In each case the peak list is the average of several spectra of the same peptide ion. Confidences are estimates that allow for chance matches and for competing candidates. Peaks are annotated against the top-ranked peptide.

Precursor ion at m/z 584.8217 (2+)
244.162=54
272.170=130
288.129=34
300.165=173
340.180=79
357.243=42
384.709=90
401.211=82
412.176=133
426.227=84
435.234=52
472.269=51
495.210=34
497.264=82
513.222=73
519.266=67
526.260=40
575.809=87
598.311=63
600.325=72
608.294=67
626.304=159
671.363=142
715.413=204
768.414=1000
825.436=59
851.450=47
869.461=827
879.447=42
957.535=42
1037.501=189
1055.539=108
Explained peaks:
244.162 → y2
272.170 → a2
288.129 → int. WT
300.165 → b2
357.243 → y3
384.709 → y7²⁺
401.211 → b3
412.176 → int. PAQD
426.227 → y8-H2O²⁺
435.234 → y8²⁺
472.269 → y4
519.266 → y9-H2O²⁺
575.809 → p-H2O²⁺
600.325 → y5
671.363 → y6
768.414 → y7
851.450 → y8-H2O
869.461 → y8
1055.539 → y9
Peptide candidates:
* IWTPAQDLPK (prob. 0.99)
Modifications: none
Elemental formula: C55H85N13O15
Theoretical neutral mass: 1167.6288 Da
Matched intensity: 74%
Cleavages seen: 8 of 9
Stretches of unproven order: P9-K10

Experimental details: The biological material was derived from Zea mays. Fragmentation: CID.